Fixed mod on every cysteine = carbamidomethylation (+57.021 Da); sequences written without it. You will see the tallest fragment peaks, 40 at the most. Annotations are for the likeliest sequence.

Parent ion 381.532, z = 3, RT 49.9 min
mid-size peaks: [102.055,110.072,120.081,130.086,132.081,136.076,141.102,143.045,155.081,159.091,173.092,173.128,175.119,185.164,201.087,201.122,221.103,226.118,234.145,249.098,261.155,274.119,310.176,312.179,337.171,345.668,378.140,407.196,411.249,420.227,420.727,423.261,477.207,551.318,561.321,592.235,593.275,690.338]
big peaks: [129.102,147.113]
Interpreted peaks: 147.113 (y1 +K); 310.176 (y2 +Y); 423.261 (y3 +L); 249.098 (b2 +(pyro)-QH); 378.140 (b3 +E); 477.207 (b4 +V); 592.235 (b5 +D); 129.102 (y1-18); 130.086 (y1-17); 221.103 (a2); 102.055 (Imm-E); 110.072 (Imm-H); 136.076 (Imm-Y)
Likeliest peptide: (pyro)-QHEVDKLYK
Probability correct: 0.99
Mods: cyclisation to pyroglutamate on the N-terminus | Monoisotopic mass: 1141.5768 Da | Explained intensity: 45% | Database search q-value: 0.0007 | From protein: Vacuolar protein sorting-associated protein 33B (Vps33b, P59016) | Location: 60-68 | Taxon: Mus musculus | Order not fixed by the main ion series: Q1-H2

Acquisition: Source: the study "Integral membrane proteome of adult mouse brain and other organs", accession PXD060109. This sample is of Mus musculus origin. Conditions of this sample: genotype: wild type; material: spleen; extract: integral membrane fraction (carbonate-extracted); time: adult. Proteins were digested with trypsin.